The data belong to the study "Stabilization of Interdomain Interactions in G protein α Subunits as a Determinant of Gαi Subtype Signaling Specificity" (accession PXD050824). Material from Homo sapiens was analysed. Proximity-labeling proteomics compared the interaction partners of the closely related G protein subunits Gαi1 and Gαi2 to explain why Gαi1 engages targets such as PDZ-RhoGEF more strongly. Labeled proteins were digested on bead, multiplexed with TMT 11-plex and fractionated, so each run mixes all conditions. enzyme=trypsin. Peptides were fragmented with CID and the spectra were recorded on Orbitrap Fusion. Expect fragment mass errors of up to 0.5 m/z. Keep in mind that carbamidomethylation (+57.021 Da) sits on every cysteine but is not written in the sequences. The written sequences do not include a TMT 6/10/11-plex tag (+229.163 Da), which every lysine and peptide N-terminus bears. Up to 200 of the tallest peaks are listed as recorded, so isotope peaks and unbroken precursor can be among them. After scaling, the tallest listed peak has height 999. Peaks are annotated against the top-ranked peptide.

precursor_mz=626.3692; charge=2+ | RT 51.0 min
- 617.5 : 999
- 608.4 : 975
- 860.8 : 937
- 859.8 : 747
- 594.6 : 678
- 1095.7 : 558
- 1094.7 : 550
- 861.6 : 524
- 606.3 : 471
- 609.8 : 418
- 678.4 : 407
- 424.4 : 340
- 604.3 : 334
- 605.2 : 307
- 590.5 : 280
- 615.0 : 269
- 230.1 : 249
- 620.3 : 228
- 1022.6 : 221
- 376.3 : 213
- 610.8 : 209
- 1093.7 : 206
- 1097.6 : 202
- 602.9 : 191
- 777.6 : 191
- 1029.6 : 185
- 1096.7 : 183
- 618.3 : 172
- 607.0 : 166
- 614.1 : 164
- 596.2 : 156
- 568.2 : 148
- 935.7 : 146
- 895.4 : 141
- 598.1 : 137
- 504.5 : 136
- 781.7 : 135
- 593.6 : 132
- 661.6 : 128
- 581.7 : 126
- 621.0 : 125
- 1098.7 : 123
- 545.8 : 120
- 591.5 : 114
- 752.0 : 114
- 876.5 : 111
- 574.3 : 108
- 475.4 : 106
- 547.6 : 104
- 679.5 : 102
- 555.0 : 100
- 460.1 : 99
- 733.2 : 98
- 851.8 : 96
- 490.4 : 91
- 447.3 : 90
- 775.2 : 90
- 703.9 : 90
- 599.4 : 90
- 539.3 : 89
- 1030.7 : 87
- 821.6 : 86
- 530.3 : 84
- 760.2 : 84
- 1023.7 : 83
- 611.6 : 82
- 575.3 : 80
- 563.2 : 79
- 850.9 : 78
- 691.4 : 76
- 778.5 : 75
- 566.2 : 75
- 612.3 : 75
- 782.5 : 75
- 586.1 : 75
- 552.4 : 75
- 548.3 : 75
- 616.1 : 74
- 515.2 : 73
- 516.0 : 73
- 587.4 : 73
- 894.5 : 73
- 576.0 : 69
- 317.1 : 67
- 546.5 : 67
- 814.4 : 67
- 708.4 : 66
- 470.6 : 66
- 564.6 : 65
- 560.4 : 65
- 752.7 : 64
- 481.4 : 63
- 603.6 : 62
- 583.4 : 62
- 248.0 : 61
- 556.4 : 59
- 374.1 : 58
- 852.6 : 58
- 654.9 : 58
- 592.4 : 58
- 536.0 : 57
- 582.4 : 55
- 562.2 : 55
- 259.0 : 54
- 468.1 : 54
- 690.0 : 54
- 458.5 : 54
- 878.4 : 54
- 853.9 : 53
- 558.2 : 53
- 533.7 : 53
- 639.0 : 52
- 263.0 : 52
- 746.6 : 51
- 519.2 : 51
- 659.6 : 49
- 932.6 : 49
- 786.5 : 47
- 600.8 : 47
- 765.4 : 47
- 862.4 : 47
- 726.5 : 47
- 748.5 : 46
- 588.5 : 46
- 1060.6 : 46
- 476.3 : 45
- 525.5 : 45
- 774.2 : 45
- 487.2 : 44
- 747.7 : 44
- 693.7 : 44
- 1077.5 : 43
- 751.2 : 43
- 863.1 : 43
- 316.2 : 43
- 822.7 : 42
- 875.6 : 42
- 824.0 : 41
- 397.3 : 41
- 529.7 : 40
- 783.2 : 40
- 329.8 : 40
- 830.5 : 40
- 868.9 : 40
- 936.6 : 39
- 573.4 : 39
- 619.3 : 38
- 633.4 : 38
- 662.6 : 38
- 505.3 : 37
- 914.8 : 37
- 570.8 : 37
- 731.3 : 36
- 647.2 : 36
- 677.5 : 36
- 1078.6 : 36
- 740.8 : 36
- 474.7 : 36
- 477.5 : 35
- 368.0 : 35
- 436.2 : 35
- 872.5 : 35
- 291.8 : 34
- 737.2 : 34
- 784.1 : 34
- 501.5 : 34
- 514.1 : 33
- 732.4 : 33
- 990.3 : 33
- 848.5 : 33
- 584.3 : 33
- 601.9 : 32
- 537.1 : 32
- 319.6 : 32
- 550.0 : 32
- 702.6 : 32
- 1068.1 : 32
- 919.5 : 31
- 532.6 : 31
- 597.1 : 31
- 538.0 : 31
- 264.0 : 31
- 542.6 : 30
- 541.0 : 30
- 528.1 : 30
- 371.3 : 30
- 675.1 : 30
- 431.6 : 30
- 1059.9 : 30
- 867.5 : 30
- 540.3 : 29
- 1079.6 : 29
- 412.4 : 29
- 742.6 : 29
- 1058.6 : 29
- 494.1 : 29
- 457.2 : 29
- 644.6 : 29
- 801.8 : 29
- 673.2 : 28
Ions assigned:
mz,ion
317.1,b1+
376.3,y1+
447.3,a3+
475.4,b3+
476.3,b3+ iso1
504.5,y2+
574.3,b4+
617.5,parent-H2O++
678.4,y4+
679.5,y4+ iso1
748.5,b6+
777.6,y5+
778.5,y5+ iso1
876.5,b7+
935.7,y7+
936.6,y7+ iso1
First choice: SGTVSSQK (prob. 98%)
Molecular formula: C47[13C]8H96N12[15N]2O18 | Theoretical neutral mass: 1250.7236 Da | Precursor error: +0.2 ppm | Cleavages seen: 5 of 7 | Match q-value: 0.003 | Measured neutral mass: 1250.724 Da | Order not shown by the fragments: G2-T3